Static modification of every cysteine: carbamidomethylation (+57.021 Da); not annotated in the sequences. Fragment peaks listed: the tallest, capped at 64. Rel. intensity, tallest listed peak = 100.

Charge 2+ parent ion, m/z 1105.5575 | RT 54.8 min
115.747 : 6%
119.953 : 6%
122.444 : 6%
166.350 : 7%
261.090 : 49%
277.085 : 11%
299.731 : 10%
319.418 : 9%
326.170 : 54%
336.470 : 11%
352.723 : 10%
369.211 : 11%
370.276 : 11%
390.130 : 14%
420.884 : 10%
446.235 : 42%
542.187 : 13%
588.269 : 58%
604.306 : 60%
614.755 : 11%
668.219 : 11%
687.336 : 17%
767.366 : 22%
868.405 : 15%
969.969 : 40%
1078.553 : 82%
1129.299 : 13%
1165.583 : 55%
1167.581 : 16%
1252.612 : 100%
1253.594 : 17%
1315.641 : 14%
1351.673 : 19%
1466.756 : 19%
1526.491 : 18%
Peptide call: SAIPLDFDVSSPLTYGTPSSR 99%
PTMs: none
Chemical formula: C98H152N24O34
Theoretical neutral mass: 2209.0903 Da
Share of listed intensity explained: 66%
Precursor neutral mass: 2209.100 Da
Stretches of unproven order: S1-I3, L5-D8, P12-L13, G16-T17, P18-R21
Peak assignments:
* 446.235 = y4
* 604.306 = y6
* 767.366 = y7
* 868.405 = y8
* 1078.553 = y10
* 1165.583 = y11
* 1252.612 = y12
* 1351.673 = y13
* 969.969 = y18^2+
* 369.211 = b4
* 326.170 = int. PLD
* 588.269 = int. PLDFD
* 687.336 = int. PLDFDV

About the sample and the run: The sample was sourced from Homo sapiens. Fragmentation method: HCD.